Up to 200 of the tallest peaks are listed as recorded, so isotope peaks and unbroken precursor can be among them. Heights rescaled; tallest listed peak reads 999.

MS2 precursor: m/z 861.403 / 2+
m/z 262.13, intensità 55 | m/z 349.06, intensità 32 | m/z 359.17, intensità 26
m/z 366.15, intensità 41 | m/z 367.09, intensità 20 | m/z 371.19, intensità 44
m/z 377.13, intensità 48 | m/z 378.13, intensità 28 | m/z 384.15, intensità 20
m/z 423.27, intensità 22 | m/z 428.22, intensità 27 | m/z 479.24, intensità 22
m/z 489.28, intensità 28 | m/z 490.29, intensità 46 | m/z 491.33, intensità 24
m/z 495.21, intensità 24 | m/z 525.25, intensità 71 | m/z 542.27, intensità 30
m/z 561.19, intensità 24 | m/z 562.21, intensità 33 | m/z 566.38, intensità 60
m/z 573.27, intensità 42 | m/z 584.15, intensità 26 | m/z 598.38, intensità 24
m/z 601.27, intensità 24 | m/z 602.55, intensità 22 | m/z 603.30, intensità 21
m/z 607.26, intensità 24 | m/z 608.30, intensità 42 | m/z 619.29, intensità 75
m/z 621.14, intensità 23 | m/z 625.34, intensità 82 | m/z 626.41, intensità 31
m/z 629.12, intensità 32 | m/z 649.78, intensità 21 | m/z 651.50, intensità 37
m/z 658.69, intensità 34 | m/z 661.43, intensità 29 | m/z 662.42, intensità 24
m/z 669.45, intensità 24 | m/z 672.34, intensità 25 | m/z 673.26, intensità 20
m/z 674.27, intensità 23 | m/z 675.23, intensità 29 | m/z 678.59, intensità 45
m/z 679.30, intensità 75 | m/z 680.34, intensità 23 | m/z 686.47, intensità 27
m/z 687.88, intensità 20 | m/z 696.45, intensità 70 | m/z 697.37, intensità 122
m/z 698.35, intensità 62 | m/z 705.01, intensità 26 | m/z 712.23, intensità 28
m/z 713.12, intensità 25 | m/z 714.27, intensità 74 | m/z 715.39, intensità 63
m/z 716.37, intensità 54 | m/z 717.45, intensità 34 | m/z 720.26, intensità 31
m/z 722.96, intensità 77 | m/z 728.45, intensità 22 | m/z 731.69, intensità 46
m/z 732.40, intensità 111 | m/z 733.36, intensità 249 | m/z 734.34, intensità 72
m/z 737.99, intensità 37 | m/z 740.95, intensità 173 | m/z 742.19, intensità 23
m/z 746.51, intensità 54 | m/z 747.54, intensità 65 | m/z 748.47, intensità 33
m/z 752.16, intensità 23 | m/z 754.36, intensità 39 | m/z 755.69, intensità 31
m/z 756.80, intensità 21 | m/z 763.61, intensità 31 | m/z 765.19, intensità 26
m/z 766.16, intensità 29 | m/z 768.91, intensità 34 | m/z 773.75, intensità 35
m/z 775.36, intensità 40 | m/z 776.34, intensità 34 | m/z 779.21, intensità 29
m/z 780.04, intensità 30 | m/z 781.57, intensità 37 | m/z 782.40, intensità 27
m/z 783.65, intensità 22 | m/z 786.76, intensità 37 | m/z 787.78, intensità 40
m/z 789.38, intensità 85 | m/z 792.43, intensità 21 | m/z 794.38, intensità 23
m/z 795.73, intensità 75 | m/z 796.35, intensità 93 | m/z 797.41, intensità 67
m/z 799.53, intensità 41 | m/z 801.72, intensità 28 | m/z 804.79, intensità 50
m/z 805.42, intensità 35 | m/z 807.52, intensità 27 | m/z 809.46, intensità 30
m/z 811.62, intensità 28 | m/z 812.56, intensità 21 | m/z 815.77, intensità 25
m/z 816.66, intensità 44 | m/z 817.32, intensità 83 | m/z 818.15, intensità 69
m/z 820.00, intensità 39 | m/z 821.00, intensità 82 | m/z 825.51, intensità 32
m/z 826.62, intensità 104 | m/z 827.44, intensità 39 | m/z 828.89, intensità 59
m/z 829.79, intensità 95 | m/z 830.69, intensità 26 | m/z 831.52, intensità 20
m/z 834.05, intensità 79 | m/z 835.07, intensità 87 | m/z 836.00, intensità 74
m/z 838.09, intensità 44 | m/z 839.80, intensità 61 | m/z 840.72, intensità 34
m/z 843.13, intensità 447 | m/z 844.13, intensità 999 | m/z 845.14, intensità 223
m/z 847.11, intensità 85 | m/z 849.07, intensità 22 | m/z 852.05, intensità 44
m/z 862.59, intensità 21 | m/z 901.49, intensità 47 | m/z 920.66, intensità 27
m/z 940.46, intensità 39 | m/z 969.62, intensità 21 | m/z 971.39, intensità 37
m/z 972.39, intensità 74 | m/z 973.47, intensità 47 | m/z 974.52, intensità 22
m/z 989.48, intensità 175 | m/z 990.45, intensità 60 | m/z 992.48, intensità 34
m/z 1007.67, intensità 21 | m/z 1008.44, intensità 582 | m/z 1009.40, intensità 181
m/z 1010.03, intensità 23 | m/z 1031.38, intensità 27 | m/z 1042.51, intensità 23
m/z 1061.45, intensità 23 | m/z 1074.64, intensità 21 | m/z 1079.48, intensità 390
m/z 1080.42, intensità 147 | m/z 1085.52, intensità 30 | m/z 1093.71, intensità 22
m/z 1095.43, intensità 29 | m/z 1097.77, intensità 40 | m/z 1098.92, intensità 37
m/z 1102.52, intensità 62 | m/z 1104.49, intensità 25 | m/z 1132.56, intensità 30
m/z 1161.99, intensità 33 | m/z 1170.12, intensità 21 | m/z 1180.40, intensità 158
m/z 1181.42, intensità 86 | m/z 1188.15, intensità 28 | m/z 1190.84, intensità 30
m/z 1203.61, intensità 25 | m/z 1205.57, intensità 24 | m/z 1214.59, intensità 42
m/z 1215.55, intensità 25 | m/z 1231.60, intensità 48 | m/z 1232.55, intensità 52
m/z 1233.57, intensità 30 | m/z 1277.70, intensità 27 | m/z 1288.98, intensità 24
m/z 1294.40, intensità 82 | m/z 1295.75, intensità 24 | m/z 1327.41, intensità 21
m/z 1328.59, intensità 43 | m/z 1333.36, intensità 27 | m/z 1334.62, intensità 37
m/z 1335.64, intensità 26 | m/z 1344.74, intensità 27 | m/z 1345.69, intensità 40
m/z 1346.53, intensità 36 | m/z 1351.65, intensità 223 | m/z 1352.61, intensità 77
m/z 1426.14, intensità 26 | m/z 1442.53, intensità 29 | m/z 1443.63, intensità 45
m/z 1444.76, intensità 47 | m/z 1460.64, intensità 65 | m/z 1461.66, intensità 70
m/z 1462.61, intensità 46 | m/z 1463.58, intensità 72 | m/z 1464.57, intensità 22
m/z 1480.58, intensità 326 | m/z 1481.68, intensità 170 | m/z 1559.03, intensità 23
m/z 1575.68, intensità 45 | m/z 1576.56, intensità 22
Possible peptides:
#1 LQEGNTAFQNELDDK (0.99)
Chemical formula: C72H112N20O29 | Theoretical neutral mass: 1720.7904 Da | Stretches of unproven order: L1-Q2, F8-Q9
Annotated peaks: 262.13 = y2 | 359.17 = y3-H2O | 371.19 = b3 | 377.13 = y3 | 428.22 = b4 | 490.29 = y4 | 525.25 = b5-NH3 | 542.27 = b5 | 601.27 = y5-H2O | 619.29 = y5 | 625.34 = b6-H2O | 697.37 = b7-NH3 | 698.35 = b7-NH3 M+1 | 714.27 = b7 | 733.36 = y6 | 734.34 = y6 M+1 | 740.95 = y13++ | 972.39 = b9-NH3 | 973.47 = b9-NH3 M+1 | 989.48 = b9 | 1008.44 = y8 | 1009.40 = y8 M+1 | 1061.45 = y9-H2O | 1079.48 = y9 | 1080.42 = y9 M+1 | 1085.52 = b10-H2O | 1180.40 = y10 | 1181.42 = y10 M+1 | 1232.55 = b11 | 1233.57 = b11 M+1 | 1294.40 = y11 | 1328.59 = b12-NH3 | 1334.62 = y12-NH3 | 1335.64 = y12-NH3 M+1 | 1345.69 = b12 | 1346.53 = b12 M+1 | 1351.65 = y12 | 1352.61 = y12 M+1 | 1443.63 = b13-NH3 | 1444.76 = b13-NH3 M+1 | 1460.64 = b13 | 1461.66 = b13 M+1 | 1480.58 = y13 | 1481.68 = y13 M+1 | 1575.68 = b14 | 1576.56 = b14 M+1

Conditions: The enzyme used for digestion was trypsin. Precursors were fragmented using CID; instrument: LTQ Orbitrap Velos. MS2 resolution: low (0.5 m/z tolerance).